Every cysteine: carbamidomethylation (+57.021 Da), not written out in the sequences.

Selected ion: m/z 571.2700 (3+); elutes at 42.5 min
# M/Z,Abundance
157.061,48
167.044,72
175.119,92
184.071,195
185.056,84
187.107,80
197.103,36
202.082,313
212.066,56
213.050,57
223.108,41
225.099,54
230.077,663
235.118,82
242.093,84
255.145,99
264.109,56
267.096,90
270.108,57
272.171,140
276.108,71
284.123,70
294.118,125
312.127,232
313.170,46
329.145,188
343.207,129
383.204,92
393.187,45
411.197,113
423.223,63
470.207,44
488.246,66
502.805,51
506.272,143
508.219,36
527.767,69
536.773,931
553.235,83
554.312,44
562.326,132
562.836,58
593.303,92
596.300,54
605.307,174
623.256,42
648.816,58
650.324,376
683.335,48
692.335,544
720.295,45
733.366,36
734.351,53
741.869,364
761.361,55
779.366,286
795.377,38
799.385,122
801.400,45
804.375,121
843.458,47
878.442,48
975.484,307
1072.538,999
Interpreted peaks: 175.12 (y1); 272.17 (y2); 343.21 (y3); 506.27 (y4); 593.30 (y5); 650.32 (y6); 779.37 (y7); 878.44 (y8); 975.48 (y9); 488.25 (y9^2+); 1072.54 (y10); 536.77 (y10^2+); 605.31 (y11^2+); 648.82 (y12^2+); 692.34 (y13^2+); 741.87 (y14^2+); 799.39 (y15^2+); 230.08 (b2); 329.15 (b3); 255.15 (y2-NH3); 761.36 (y7-H2O); 527.77 (y10-H2O^2+); 596.30 (y11-H2O^2+); 683.34 (y13-H2O^2+); 212.07 (b2-H2O); 213.05 (b2-NH3); 312.13 (b6-NH3^2+); 720.30 (b7-NH3); 202.08 (a2); 187.11 (int. VS); 197.10 (int. SH-CO); 225.10 (int. SH); 235.12 (int. HP); 411.20 (int. VSSH); 423.22 (int. PPVE)
Best match: NDVSSHPPVEGSYAPR
Reliability: 0.99
Mods: none
Theoretical neutral mass: 1710.7962 Da
Precursor mass error: -4.7 ppm
Matched intensity: 78%
Backbone bonds with an ion: 15 of 15
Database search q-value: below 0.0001
Neutral mass: 1710.788 Da
Order not fixed by the main ion series: none

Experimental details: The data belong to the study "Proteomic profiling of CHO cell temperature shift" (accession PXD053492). Derived from Cricetulus griseus. The sample: strain: CHO-K1 (monoclonal antibody producing); material: cells; medium: SFM-II; treatment: 37 °C (no shift). Cleavage enzyme: trypsin. Spectra were recorded on Orbitrap Eclipse using HCD fragmentation.